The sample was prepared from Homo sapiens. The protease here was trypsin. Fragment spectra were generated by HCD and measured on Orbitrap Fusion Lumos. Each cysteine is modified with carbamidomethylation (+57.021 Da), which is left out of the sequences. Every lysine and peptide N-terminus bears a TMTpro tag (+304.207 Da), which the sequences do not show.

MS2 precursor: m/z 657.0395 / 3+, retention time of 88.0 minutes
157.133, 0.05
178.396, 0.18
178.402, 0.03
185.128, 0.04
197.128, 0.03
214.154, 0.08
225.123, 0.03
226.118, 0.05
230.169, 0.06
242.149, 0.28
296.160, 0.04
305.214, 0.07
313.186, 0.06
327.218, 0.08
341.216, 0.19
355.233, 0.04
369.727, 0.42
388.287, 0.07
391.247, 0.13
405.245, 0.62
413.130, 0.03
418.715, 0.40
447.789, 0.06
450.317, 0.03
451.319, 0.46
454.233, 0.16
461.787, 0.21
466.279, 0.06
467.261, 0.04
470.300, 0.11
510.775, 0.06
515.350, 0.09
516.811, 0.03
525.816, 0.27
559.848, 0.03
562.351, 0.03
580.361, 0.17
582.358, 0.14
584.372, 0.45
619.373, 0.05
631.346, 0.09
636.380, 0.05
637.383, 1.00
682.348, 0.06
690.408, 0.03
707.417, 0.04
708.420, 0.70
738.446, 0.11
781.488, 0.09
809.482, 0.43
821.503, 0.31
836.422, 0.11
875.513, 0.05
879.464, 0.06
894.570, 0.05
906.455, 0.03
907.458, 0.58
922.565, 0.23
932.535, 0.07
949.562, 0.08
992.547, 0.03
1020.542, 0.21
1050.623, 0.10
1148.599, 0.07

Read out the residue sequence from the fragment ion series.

For the precursor at m/z 657.0395 in charge state 3+, the neutral mass is 1968.097 Da.

y series (read from the C-terminus; start 19.018, water plus a proton):
y1 451.319: +432.301 = K(+304.21)
y2 580.361: +129.042 = E
y3 637.383: +57.022 = G
y4 708.420: +71.037 = A
y5 821.503: +113.083 = L/I
y6 949.562: +128.059 = Q
MH+ - last y ion: 1019.54 = a gap of unknown composition

b series, read from the N-terminus, starting from a proton (1.007):
b2 515.350: +514.343 = tentatively L/I + P, after taking off the terminal +304.21, order unknown
b3 682.348: +166.998 = S(+79.97)
b5 836.422: +154.074 = tentatively G + P, order unknown
b6 907.458: +71.036 = A
b7 1020.542: +113.084 = L/I
b8 1148.599: +128.057 = Q

So far the sequence reads [514.343 Da]S[+79.9663][154.074 Da]ALQLAGEK, with masses in place of the unread parts. Read L as L or I.

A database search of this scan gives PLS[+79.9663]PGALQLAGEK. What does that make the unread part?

514.343: [+304.2071]-PL, 514.344 by calculation
154.074: PG, 154.074 by calculation
Calculated mass 1968.094 Da; observed 1968.097 Da.

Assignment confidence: 0.99
Marked peaks: 451.319 is y1, 580.361 is y2, 637.383 is y3, 708.420 is y4, 821.503 is y5, 949.562 is y6, 515.350 is b2, 682.348 is b3, 836.422 is b5, 907.458 is b6, 1020.542 is b7, 1148.599 is b8, 562.351 is y2-H2O, 619.373 is y3-H2O, 690.408 is y4-H2O, 932.535 is y6-NH3, 466.279 is y6-H2O^2, 584.372 is b3-H3PO4, 738.446 is b5-H3PO4, 809.482 is b6-H3PO4, 922.565 is b7-H3PO4, 1050.623 is b8-H3PO4, 879.464 is a6, 992.547 is a7, 157.133 is AL-CO internal, 185.128 is AL internal, 214.154 is LQ-CO internal, 226.118 is PGA internal, 242.149 is LQ internal, 313.186 is ALQ internal, 355.233 is LQL internal, 467.261 is PGALQ internal, 305.214 is intact tag